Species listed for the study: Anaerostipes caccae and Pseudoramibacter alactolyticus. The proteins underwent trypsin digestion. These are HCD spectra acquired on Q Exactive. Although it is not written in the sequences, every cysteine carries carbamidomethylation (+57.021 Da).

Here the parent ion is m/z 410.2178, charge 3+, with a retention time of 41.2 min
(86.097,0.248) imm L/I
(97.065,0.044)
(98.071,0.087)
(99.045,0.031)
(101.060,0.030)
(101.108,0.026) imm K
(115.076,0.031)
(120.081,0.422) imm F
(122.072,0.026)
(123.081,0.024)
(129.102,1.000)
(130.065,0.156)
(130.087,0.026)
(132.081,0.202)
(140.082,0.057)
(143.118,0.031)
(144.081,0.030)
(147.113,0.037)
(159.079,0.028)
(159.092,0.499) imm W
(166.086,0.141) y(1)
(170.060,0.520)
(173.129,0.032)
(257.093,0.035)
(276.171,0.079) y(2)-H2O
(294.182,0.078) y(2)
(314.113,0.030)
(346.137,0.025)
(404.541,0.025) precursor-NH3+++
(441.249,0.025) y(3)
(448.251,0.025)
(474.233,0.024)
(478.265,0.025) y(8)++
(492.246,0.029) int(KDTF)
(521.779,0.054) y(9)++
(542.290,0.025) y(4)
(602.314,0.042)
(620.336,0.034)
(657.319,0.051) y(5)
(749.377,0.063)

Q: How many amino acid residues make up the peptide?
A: 10 residues in total.

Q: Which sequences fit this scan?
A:
  WSGLKDTFKF (99%)

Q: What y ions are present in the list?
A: y1, y2, y3, y4, y5, y8 and y9.

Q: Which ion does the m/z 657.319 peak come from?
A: Ion: y(5). m/z: 657.319. Corresponds to the last 5 residues (DTFKF), charge 1+.

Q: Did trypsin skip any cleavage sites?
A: 2 found, after K5 and K9.